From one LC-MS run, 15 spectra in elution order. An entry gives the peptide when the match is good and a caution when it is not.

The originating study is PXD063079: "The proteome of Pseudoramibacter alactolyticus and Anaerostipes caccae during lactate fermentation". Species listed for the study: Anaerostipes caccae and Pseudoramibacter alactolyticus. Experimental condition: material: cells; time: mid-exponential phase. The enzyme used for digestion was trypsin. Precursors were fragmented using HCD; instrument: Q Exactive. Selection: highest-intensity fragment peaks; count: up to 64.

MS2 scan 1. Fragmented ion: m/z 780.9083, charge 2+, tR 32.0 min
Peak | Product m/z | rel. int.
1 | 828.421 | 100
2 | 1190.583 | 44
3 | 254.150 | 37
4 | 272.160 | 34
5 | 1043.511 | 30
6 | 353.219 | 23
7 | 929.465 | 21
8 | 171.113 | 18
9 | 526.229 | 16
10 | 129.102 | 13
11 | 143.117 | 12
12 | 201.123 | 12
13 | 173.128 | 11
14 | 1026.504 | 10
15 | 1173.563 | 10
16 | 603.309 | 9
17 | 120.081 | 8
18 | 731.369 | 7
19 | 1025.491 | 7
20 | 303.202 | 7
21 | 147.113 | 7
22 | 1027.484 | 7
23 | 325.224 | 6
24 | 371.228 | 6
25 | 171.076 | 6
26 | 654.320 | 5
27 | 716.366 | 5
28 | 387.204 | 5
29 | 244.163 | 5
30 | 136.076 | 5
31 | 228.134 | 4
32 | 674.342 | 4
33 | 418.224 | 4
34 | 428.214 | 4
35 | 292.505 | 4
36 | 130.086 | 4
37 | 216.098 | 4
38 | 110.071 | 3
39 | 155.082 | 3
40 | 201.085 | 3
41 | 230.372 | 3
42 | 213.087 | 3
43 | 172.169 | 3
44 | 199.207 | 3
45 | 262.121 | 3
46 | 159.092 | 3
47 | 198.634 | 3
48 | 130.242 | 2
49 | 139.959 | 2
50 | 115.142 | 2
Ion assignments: [(147.113, "y1 +K"), (303.202, "y3 +GV"), (603.309, "y6 +NAN[Deamidated]"), (674.342, "y7 +A"), (731.369, "y8 +G"), (828.421, "y9 +P"), (929.465, "y10 +T"), (1043.511, "y11 +N"), (1190.583, "y12 +F"), (171.113, "b2 +GI"), (272.160, "b3 +T"), (371.228, "b4 +V"), (129.102, "y1-H2O"), (130.086, "y1-NH3"), (1025.491, "y11-H2O"), (1173.563, "y12-NH3"), (254.150, "b3-H2O"), (353.219, "b4-H2O"), (716.366, "b7-NH3"), (143.117, "a2"), (244.163, "a3"), (155.082, "internal-PG"), (173.128, "internal-TV-CO"), (201.123, "internal-TV"), (216.098, "internal-NT"), (262.121, "internal-FN"), (120.081, "immonium F")]
Top candidate: GITVFNTPGANAN[Deamidated]GVK 95%
Modifications: deamidation on N13 | Monoisotopic mass: 1559.7944 Da | Mass error: +4.9 ppm | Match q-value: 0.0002

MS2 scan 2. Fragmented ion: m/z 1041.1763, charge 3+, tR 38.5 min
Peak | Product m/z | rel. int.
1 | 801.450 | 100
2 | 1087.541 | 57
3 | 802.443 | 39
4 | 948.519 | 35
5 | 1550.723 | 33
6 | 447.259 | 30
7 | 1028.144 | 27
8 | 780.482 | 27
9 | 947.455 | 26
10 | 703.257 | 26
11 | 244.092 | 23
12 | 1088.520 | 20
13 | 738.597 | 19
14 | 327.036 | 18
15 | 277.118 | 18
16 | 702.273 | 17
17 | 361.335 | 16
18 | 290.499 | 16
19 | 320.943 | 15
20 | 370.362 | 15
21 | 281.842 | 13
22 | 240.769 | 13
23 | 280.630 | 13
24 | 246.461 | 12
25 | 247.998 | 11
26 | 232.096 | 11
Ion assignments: [(447.259, "y4"), (801.450, "y7 +PKE"), (948.519, "y8 +F"), (1550.723, "y13"), (1087.541, "y19++"), (277.118, "b2 +EF"), (947.455, "b8"), (702.273, "b6-H2O"), (703.257, "b6-NH3"), (244.092, "internal-EN")]
Top candidate: EFAENEVKPLAQDVDETEQFPKETAQK selected as M+1 60%; another sequence or form 40%

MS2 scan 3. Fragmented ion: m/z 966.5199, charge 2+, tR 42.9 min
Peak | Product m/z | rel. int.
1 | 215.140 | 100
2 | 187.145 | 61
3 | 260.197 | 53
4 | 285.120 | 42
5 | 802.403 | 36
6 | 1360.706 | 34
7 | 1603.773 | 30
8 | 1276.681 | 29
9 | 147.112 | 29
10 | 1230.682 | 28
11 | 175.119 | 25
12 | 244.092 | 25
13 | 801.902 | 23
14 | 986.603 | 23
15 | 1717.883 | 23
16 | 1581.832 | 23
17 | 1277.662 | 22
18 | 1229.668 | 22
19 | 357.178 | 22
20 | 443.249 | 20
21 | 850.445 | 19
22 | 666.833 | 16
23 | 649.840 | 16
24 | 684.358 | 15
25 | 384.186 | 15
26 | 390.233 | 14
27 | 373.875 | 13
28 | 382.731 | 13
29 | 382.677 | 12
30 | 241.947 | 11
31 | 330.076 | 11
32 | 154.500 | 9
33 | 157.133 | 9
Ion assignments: [(147.112, "y1 +K"), (260.197, "y2 +L"), (986.603, "y8"), (1229.668, "y10 +NE"), (1360.706, "y11 +M"), (1603.773, "y13 +DQ"), (802.403, "y13++"), (215.140, "b2 +TL"), (443.249, "b4 +ID"), (850.445, "y14-NH3++"), (187.145, "a2"), (244.092, "internal-DQ"), (357.178, "internal-IDQ"), (1230.682, "y10 iso1")]
Top candidate: TLIDQMNEEQKELVLK selected as M+1 99%
Modifications: none | Monoisotopic mass: 1930.0081 Da | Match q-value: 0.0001

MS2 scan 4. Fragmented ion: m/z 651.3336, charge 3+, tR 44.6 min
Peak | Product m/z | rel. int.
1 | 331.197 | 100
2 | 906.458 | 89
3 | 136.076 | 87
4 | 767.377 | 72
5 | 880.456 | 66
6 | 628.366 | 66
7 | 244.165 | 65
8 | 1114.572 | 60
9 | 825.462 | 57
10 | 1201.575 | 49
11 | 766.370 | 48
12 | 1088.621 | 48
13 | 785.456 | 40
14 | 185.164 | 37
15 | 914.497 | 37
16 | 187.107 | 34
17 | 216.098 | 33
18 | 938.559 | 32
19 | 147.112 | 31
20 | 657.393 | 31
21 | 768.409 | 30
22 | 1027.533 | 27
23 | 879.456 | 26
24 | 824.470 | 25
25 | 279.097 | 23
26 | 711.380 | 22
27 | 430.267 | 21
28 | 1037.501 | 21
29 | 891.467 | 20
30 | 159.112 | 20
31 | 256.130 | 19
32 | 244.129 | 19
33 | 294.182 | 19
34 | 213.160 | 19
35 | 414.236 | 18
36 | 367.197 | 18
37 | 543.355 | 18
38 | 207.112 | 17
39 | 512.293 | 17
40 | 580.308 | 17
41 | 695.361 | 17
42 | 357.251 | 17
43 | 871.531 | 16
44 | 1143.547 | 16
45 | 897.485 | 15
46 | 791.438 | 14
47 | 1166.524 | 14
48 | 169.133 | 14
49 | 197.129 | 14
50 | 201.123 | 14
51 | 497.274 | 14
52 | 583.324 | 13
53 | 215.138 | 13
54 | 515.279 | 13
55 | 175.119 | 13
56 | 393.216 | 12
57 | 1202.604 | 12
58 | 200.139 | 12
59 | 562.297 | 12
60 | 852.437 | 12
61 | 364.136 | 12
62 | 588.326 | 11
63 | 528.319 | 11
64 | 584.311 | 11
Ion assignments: [(147.112, "y1 +K"), (244.165, "y2 +P"), (331.197, "y3 +S"), (430.267, "y4 +V"), (543.355, "y5 +I"), (657.393, "y6 +N"), (785.456, "y7 +Q"), (914.497, "y8 +E"), (244.129, "b2 +KD"), (414.236, "b4 +GI"), (515.279, "b5 +T"), (628.366, "b6 +L"), (791.438, "b7 +Y"), (906.458, "b8 +D"), (1037.501, "b9 +M"), (1166.524, "b10 +E"), (1027.533, "y9-H2O"), (1143.547, "y10-NH3"), (497.274, "b5-H2O"), (159.112, "internal-VS-CO"), (185.164, "internal-IV-CO"), (187.107, "internal-VS"), (197.129, "internal-IT-H2O"), (213.160, "internal-IV"), (215.138, "internal-IT"), (279.097, "internal-YD"), (136.076, "immonium Y")]
Top candidate: KDGITLYDMEQNIVSPK selected as M+1 99%
Modifications: none | Monoisotopic mass: 1949.9768 Da | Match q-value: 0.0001

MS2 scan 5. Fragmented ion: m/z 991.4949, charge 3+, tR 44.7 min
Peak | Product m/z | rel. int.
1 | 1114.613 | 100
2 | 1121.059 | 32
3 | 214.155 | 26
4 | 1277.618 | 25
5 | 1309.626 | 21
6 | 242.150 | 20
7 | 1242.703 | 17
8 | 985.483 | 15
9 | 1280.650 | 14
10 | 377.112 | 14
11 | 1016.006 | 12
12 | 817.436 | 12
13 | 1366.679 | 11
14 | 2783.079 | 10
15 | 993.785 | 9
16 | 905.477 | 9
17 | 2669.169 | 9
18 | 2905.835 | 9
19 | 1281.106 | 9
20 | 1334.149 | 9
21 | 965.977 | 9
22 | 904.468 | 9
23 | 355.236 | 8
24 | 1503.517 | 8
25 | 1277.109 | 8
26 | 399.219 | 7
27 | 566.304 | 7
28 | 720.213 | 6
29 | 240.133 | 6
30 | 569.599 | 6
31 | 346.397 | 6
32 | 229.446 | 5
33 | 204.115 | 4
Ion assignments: [(817.436, "y7"), (904.468, "y8 +S"), (1114.613, "y10 +PL"), (1242.703, "y11 +K"), (1016.006, "y18++"), (1121.059, "y20++ +PL"), (242.150, "b2 +QL"), (355.236, "b3 +I"), (566.304, "b6-H2O"), (214.155, "a2"), (985.483, "prec-NH3+++"), (377.112, "internal-GGDM[Oxidation]"), (905.477, "y8 iso1")]
Top candidate: QLIGGDM[Oxidation]PLTEDADEQKPLSTAVEEIR selected as M+1 90%
Modifications: oxidation on M7 | Monoisotopic mass: 2970.4492 Da | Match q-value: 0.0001

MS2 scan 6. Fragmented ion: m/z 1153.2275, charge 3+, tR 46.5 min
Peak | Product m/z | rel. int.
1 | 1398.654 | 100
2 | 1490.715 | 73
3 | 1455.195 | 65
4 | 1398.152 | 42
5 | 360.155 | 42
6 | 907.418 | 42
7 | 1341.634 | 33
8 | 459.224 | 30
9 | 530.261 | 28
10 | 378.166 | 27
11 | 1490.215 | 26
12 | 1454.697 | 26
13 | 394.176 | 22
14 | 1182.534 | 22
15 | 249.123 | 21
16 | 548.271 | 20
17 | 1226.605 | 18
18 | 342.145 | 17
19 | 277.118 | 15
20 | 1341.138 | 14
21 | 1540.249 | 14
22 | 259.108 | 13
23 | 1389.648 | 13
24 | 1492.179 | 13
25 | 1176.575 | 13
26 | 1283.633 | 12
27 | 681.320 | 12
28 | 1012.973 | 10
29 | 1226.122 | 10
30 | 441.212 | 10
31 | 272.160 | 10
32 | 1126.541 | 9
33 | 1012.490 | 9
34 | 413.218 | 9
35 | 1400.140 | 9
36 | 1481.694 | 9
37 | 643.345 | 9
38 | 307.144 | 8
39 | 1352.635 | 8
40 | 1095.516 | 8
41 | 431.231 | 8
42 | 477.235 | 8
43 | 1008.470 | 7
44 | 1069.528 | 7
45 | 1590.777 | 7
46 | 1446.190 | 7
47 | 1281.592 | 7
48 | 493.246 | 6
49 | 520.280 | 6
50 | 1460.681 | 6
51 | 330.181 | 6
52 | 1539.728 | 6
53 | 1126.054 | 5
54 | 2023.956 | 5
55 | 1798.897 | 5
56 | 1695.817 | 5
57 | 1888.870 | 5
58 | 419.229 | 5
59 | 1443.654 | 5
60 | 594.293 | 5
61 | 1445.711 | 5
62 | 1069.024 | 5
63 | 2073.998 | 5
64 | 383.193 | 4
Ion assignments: [(307.144, "y2 +C[Carbamidomethyl]K"), (394.176, "y3 +S"), (493.246, "y4 +V"), (594.293, "y5 +T"), (681.320, "y6 +S"), (907.418, "y8 +PE"), (1008.470, "y9 +T"), (1095.516, "y10 +S"), (1182.534, "y11 +S"), (1281.592, "y12 +V"), (1352.635, "y13 +A"), (1481.694, "y14 +E"), (2023.956, "y19"), (1012.490, "y19++"), (1069.024, "y20++ +L"), (1126.054, "y21++ +N"), (1176.575, "y22++ +T"), (1226.122, "y23++ +V"), (1283.633, "y24++ +D"), (1341.138, "y25++ +D"), (1398.152, "y26++ +N"), (1454.697, "y27++ +I"), (1490.215, "y28++ +A"), (1539.728, "y29++ +V"), (277.118, "b2 +EF"), (378.166, "b3 +T"), (477.235, "b4 +V"), (548.271, "b5 +A"), (1389.648, "y26-NH3++"), (1445.711, "y27-H2O++"), (1446.190, "y27-NH3++"), (259.108, "b2-H2O"), (360.155, "b3-H2O"), (459.224, "b4-H2O"), (530.261, "b5-H2O"), (643.345, "b6-H2O"), (249.123, "a2"), (520.280, "a5"), (272.160, "internal-TVA"), (419.229, "internal-FTVA"), (1069.528, "y20++ iso1"), (1341.634, "y25++ iso1"), (1398.654, "y26++ iso1"), (1455.195, "y27++ iso1"), (1490.715, "y28++ iso1")]
Top candidate: EFTVAINDDVTNLSLERGEAVSSTPESTVSC[Carbamidomethyl]K selected as M+2 85%; EFTVAIN[Deamidated]DDVTNLSLERGEAVSSTPESTVSC[Carbamidomethyl]K selected as M+1 10%
Either deamidation, or the instrument picked a heavier isotope.
Modifications: carbamidomethylation on C31 | Monoisotopic mass: 3454.6410 Da | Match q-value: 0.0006

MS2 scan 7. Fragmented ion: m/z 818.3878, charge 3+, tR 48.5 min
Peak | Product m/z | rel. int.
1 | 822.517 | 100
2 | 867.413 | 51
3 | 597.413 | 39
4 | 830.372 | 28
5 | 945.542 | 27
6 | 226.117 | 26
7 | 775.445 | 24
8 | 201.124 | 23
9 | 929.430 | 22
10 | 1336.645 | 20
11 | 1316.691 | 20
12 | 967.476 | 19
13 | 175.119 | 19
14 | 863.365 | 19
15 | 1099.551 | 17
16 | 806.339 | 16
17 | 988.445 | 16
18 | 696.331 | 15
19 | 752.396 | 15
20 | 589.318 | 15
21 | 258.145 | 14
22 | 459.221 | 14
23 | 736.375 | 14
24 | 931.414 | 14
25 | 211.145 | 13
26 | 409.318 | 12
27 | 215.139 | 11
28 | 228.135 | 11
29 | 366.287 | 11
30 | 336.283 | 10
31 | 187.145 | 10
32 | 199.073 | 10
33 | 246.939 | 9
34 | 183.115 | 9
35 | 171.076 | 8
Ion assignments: [(175.119, "y1 +R"), (597.413, "y5"), (822.517, "y7 +PQ"), (1316.691, "y11"), (806.339, "b7"), (863.365, "b8 +G"), (228.135, "internal-GIG")]
Top candidate: M[Oxidation]HGYMGIGC[Carbamidomethyl]ISDYEPQPLIVR selected as M+1 50%; MHGYM[Oxidation]GIGC[Carbamidomethyl]ISDYEPQPLIVR selected as M+1 35%; MH[Oxidation]GYMGIGC[Carbamidomethyl]ISDYEPQPLIVR selected as M+1 5%
The fragments leave the site open.

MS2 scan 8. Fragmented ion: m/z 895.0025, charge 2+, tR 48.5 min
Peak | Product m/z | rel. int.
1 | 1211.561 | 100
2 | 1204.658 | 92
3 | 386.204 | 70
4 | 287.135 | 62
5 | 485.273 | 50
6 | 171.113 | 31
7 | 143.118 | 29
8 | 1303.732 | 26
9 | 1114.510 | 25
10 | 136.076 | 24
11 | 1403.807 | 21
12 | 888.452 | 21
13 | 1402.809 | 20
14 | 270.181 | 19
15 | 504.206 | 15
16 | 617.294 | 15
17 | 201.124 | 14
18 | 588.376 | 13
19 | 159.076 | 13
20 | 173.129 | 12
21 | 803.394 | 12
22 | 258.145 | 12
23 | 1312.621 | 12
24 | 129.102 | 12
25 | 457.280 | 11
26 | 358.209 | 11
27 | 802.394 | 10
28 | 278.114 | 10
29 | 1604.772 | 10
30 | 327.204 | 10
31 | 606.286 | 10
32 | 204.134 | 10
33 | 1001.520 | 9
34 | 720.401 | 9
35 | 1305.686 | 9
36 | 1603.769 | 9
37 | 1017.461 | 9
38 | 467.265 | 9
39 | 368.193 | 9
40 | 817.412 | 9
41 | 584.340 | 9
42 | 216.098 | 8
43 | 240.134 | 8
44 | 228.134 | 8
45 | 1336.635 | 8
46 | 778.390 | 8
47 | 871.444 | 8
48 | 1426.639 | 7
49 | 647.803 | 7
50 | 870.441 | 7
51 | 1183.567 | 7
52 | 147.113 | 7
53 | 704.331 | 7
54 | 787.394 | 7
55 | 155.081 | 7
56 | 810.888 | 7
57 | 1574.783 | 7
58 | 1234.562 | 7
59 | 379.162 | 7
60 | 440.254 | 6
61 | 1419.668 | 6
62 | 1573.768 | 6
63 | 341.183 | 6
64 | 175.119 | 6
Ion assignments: [(147.113, "y1 +K"), (204.134, "y2 +G"), (588.376, "y6"), (1204.658, "y11"), (1303.732, "y12 +V"), (1402.809, "y13 +V"), (159.076, "b2 +SA"), (287.135, "b3 +Q"), (386.204, "b4 +V"), (485.273, "b5 +V"), (584.340, "b6 +V"), (129.102, "y1-H2O"), (368.193, "b4-H2O"), (467.265, "b5-H2O"), (358.209, "a4"), (457.280, "a5"), (327.204, "internal-QVV"), (504.206, "internal-PDYQ"), (617.294, "internal-PDYQL"), (136.076, "immonium Y"), (1403.807, "y13 iso1")]
Top candidate: SAQVVVPDYQLSLAIGK selected as M+1 99%
Modifications: none | Monoisotopic mass: 1786.9829 Da | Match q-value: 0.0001

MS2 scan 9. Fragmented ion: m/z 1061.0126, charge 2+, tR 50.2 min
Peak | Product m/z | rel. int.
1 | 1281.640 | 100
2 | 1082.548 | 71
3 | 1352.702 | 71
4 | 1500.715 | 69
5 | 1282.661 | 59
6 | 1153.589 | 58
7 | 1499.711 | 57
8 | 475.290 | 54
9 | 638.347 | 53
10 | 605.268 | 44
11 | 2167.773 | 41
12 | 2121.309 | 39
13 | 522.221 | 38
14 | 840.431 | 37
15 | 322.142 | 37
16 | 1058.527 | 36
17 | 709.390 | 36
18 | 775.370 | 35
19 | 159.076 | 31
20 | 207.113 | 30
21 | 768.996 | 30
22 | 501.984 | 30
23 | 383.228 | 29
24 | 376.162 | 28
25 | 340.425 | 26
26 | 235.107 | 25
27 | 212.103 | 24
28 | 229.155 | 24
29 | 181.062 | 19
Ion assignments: [(475.290, "y5"), (638.347, "y6 +Y"), (709.390, "y7 +A"), (840.431, "y8 +M"), (1082.548, "y10 +EI"), (1153.589, "y11 +A"), (1281.640, "y13 +GA"), (1352.702, "y14 +A"), (1499.711, "y15 +M[Oxidation]"), (235.107, "b2 +YA"), (322.142, "b3 +S"), (522.221, "b5 +AE"), (229.155, "y2-NH3"), (207.113, "a2"), (159.076, "internal-AS"), (1500.715, "y15 iso1")]
Top candidate: YASAEVM[Oxidation]AGAAEIMAYGTAVK selected as M+1 99%
Modifications: oxidation on M7 | Monoisotopic mass: 2118.9966 Da | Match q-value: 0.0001

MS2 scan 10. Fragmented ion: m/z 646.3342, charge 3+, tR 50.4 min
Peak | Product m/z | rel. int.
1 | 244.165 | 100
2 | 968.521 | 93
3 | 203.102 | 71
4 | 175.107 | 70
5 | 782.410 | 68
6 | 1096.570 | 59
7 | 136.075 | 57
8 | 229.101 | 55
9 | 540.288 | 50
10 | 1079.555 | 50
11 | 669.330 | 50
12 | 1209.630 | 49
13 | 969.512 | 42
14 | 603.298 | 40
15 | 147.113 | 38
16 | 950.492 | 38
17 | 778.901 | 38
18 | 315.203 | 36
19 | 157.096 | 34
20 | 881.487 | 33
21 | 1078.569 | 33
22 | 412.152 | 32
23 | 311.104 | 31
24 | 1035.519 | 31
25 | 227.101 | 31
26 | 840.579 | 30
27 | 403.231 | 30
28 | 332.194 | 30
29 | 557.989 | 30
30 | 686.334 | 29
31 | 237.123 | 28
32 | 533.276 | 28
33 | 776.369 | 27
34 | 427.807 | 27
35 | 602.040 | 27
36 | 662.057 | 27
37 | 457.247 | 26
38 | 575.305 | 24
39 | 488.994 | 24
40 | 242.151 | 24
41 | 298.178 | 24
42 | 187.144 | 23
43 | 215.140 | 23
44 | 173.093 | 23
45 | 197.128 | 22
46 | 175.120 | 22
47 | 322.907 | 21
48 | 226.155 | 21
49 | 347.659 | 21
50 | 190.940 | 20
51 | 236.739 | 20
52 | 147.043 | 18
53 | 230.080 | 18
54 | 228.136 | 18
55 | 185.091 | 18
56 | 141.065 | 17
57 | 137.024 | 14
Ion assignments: [(147.113, "y1 +K"), (332.194, "y3 +GQ"), (403.231, "y4 +A"), (540.288, "y5 +H"), (669.330, "y6 +E"), (782.410, "y7 +L"), (881.487, "y8 +V"), (968.521, "y9 +S"), (1096.570, "y10 +Q"), (203.102, "b2 +TT"), (950.492, "y9-H2O"), (1078.569, "y10-H2O"), (1079.555, "y10-NH3"), (185.091, "b2-H2O"), (298.178, "b3-H2O"), (175.107, "a2"), (187.144, "internal-TI-CO"), (197.128, "internal-TI-H2O"), (215.140, "internal-TI"), (242.151, "internal-IQ"), (311.104, "internal-YM[Oxidation]"), (412.152, "internal-TYM[Oxidation]"), (136.075, "immonium Y")]
Top candidate: TTITYM[Oxidation]IQSVLEHAGQK selected as M+1 99%
Modifications: oxidation on M6 | Monoisotopic mass: 1934.9772 Da | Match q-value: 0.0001

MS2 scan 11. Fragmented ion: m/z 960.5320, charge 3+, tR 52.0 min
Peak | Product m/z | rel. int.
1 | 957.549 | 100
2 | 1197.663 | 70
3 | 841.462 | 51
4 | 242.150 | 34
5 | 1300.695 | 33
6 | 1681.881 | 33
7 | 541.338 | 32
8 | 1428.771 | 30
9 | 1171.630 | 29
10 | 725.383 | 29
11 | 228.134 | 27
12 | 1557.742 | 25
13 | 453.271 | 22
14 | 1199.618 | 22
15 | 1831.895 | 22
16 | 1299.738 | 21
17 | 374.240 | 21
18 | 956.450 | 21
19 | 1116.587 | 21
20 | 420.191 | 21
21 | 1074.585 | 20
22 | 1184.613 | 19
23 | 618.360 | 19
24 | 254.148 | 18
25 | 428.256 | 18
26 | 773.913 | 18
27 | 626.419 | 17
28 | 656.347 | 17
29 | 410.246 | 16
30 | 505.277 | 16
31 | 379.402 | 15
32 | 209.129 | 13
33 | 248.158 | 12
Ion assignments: [(374.240, "y3 +NIK"), (505.277, "y4 +M"), (618.360, "y5 +I"), (957.549, "y8 +PEI"), (1171.630, "y10 +DV"), (1300.695, "y11 +E"), (1428.771, "y12 +K"), (841.462, "y15++ +PGV"), (1184.613, "y21++"), (1197.663, "b11"), (1074.585, "b20++"), (228.134, "internal-NI"), (254.148, "internal-VPG"), (453.271, "internal-PEII")]
Top candidate: IKGVLHEFSSVPGVKEDVPEIIMNIK selected as M+1 90%
Modifications: none | Monoisotopic mass: 2877.5674 Da | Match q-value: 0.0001

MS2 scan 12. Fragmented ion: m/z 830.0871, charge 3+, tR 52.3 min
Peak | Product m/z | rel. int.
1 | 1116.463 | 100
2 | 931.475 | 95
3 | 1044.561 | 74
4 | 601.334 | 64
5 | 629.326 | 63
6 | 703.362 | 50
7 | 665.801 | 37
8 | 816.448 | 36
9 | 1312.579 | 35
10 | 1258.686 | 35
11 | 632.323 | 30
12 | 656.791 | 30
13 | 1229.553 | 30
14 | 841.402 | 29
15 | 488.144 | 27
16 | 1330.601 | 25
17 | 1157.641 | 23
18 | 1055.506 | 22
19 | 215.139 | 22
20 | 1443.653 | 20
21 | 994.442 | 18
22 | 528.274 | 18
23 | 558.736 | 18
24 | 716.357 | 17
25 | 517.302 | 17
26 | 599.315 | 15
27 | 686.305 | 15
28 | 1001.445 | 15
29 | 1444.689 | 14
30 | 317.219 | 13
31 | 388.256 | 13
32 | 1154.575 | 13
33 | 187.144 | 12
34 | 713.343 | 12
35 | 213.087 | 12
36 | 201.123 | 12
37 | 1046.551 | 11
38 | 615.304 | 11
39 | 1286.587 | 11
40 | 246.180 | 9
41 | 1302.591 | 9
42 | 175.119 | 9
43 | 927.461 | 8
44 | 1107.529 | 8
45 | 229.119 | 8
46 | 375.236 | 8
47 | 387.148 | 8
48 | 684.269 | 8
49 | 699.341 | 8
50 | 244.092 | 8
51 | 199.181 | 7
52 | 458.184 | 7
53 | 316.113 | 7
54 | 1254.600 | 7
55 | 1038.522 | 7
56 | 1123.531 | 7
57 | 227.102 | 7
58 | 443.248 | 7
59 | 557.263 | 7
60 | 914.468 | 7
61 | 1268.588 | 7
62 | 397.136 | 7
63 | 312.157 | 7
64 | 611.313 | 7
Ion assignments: [(246.180, "y2 +VK"), (317.219, "y3 +A"), (388.256, "y4 +A"), (517.302, "y5 +E"), (632.323, "y6 +D"), (703.362, "y7 +A"), (816.448, "y8 +L"), (931.475, "y9 +D"), (1044.561, "y10 +I"), (1157.641, "y11 +L"), (1258.686, "y12 +T"), (528.274, "b4"), (629.326, "b5 +T"), (841.402, "b7 +PD"), (1001.445, "b8 +C[Carbamidomethyl]"), (1116.463, "b9 +D"), (558.736, "b9++"), (1229.553, "b10 +I"), (1330.601, "b11 +T"), (665.801, "b11++"), (1443.653, "b12 +L"), (615.304, "y6-NH3"), (611.313, "b5-H2O"), (1312.579, "b11-H2O"), (656.791, "b11-H2O++"), (713.343, "b12-H2O++"), (601.334, "a5"), (187.144, "internal-IT-CO"), (201.123, "internal-DI-CO"), (213.087, "internal-PD"), (215.139, "internal-IT"), (229.119, "internal-DI"), (316.113, "internal-ADE"), (387.148, "internal-ADEA"), (443.248, "internal-DITL"), (488.144, "internal-PDC[Carbamidomethyl]D")]
Top candidate: LREETPDC[Carbamidomethyl]DITLIDLADEAAVK selected as M+1 99%
Modifications: carbamidomethylation on C8 | Monoisotopic mass: 2486.2210 Da | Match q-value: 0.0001

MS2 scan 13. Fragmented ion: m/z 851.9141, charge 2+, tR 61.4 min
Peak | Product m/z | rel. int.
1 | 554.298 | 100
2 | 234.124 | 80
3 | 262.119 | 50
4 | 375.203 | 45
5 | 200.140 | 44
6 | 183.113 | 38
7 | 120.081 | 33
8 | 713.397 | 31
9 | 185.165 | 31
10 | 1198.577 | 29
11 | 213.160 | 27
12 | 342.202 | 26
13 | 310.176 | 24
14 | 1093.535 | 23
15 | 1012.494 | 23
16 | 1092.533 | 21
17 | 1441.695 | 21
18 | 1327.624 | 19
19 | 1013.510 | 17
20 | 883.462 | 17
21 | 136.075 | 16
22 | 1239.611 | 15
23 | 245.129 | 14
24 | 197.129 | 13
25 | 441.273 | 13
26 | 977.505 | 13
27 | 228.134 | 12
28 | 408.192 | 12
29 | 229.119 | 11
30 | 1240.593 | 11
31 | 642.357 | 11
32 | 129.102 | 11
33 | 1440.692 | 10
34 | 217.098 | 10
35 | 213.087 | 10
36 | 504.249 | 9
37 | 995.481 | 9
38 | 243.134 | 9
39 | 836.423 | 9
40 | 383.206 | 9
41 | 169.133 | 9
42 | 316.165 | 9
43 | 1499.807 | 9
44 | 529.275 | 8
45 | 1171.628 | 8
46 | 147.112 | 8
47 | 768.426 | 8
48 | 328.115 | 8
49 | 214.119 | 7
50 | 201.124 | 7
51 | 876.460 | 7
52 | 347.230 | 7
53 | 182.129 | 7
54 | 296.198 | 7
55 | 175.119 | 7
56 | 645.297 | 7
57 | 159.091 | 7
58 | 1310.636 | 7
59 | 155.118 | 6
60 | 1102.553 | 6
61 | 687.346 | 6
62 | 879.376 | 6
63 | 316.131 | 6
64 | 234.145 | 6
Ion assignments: [(147.112, "y1 +K"), (310.176, "y2 +Y"), (554.298, "y4 +PF"), (768.426, "y6 +TL"), (883.462, "y7 +D"), (1012.494, "y8 +E"), (1198.577, "y9 +W"), (1327.624, "y10 +E"), (1440.692, "y11 +L"), (262.119, "b2 +NF"), (375.203, "b3 +L"), (504.249, "b4 +E"), (129.102, "y1-H2O"), (995.481, "y8-NH3"), (234.124, "a2"), (243.134, "internal-LE"), (245.129, "internal-PF"), (316.131, "internal-EW"), (408.192, "internal-PFY"), (120.081, "immonium F"), (136.075, "immonium Y"), (159.091, "immonium W"), (1441.695, "y11 iso1")]
Top candidate: NFLEWEDTLPFYK selected as M+1 99%
Modifications: none | Monoisotopic mass: 1700.8086 Da | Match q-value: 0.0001

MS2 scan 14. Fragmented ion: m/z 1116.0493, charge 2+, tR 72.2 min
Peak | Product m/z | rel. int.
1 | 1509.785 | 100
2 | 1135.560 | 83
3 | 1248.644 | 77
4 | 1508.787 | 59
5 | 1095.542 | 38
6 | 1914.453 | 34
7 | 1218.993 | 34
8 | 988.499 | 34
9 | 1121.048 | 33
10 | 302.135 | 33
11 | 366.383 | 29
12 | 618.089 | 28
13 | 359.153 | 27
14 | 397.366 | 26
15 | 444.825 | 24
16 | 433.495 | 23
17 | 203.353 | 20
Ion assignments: [(988.499, "y8"), (1135.560, "y9 +F"), (1248.644, "y10 +L"), (1508.787, "y12 +FL"), (1095.542, "b9"), (1509.785, "y12 iso1")]
Top candidate: YENDTVFLLFTC[Carbamidomethyl]PQDVLR selected as M+1 60%; another sequence or form 40%

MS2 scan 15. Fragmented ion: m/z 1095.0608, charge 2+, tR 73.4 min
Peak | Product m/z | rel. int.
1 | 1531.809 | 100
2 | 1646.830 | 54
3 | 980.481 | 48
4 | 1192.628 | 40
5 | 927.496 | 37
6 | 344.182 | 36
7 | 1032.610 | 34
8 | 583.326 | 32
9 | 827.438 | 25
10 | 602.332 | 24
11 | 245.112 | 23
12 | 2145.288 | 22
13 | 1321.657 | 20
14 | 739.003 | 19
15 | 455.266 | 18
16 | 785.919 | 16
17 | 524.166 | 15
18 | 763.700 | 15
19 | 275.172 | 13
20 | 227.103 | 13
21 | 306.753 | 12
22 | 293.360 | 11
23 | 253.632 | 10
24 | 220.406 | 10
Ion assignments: [(602.332, "y6"), (980.481, "y9 +SQY"), (1192.628, "y11 +VI"), (1321.657, "y12 +E"), (1531.809, "y14 +PL"), (1646.830, "y15 +D")]
Top candidate: SLGN[Deamidated]GIDPLEVISQYGADALR 90%
Modifications: deamidation on N4 | Monoisotopic mass: 2188.1012 Da | Mass error: +2.7 ppm